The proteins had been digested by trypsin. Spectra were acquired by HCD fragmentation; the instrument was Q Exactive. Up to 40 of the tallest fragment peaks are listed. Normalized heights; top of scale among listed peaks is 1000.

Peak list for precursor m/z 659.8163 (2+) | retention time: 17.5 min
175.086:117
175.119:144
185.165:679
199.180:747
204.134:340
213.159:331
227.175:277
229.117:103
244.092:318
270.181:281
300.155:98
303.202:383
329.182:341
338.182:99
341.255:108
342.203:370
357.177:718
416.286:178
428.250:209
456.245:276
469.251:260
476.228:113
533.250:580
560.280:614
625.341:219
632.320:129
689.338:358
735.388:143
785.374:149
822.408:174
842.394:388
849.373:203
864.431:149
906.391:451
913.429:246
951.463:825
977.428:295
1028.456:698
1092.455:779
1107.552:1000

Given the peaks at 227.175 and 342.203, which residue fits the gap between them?
The residue mass of aspartate (D) is 115.027, which matches the gap of 115.028.

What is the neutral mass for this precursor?
1317.618 Da. Working: subtract the proton mass 1.00728 from the m/z, then multiply by 2.

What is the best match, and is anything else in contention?
ILDAGC[Carbamidomethyl]GVGGPM[Oxidation]R (99%)

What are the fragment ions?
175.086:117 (n/a)
175.119:144 (y1)
185.165:679 (n/a)
199.180:747 (a2)
204.134:340 (n/a)
213.159:331 (n/a)
227.175:277 (b2)
229.117:103 (n/a)
244.092:318 (DAG internal)
270.181:281 (n/a)
300.155:98 (LDA internal)
303.202:383 (n/a)
329.182:341 (n/a)
338.182:99 (n/a)
341.255:108 (n/a)
342.203:370 (b3)
357.177:718 (LDAG internal)
416.286:178 (n/a)
428.250:209 (n/a)
456.245:276 (n/a)
469.251:260 (y5-CH4SO)
476.228:113 (y4)
533.250:580 (y5)
560.280:614 (n/a)
625.341:219 (y7-CH4SO)
632.320:129 (y6)
689.338:358 (y7)
735.388:143 (n/a)
785.374:149 (y8-CH4SO)
822.408:174 (n/a)
842.394:388 (y9-CH4SO)
849.373:203 (y8)
864.431:149 (n/a)
906.391:451 (y9)
913.429:246 (y10-CH4SO)
951.463:825 (n/a)
977.428:295 (y10)
1028.456:698 (y11-CH4SO)
1092.455:779 (y11)
1107.552:1000 (n/a)

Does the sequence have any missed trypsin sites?
No missed sites.

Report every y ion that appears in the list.
y1, y4, y5, y6, y7, y8, y9, y10 and y11.